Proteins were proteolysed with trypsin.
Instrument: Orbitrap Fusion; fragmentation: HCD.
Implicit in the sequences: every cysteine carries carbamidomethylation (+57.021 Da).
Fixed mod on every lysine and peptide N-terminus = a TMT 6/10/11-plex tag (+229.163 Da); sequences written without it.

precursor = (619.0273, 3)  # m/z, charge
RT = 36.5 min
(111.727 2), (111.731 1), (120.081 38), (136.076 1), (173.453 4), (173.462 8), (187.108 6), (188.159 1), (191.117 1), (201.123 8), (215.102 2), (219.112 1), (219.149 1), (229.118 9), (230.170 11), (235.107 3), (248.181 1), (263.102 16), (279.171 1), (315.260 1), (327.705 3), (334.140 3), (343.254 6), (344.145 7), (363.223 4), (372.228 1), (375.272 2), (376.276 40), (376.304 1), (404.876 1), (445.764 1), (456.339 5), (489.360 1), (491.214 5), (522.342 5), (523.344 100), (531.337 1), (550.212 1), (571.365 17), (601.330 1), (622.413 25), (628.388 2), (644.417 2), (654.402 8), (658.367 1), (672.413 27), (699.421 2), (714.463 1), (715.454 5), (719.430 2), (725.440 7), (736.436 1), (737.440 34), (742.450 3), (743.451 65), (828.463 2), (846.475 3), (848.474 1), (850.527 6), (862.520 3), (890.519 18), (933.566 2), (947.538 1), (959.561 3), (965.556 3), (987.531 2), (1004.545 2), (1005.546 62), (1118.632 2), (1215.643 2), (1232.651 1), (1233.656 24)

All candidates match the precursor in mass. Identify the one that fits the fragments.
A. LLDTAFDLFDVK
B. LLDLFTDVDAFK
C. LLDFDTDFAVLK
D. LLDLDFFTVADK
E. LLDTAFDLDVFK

(E)

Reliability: near certain, 99%
Assigned peaks: 376.28 [y1 +K]; 523.34 [y2 +F]; 622.41 [y3 +V]; 737.44 [y4 +D]; 850.53 [y5 +L]; 965.56 [y6 +D]; 343.25 [b1 +L]; 456.34 [b2 +L]; 571.37 [b3 +D]; 672.41 [b4 +T]; 743.45 [b5 +A]; 890.52 [b6 +F]; 1005.55 [b7 +D]; 1118.63 [b8 +L]; 1233.66 [b9 +D]; 719.43 [y4-H2O]; 947.54 [y6-H2O]; 654.40 [b4-H2O]; 725.44 [b5-H2O]; 987.53 [b7-H2O]; 1215.64 [b9-H2O]; 315.26 [a1]; 644.42 [a4]; 715.45 [a5]; 862.52 [a6]; 187.11 [internal DV-CO]; 191.12 [internal AF-CO]; 201.12 [internal LD-CO]; 215.10 [internal DV]; 219.11 [internal AF]; 229.12 [internal LD]; 235.11 [internal FD-CO]; 263.10 [internal FD]; 334.14 [internal AFD]; 344.15 [internal DLD]; 491.21 [internal FDLD]; 120.08 [immonium F]; 230.17 [tag ion]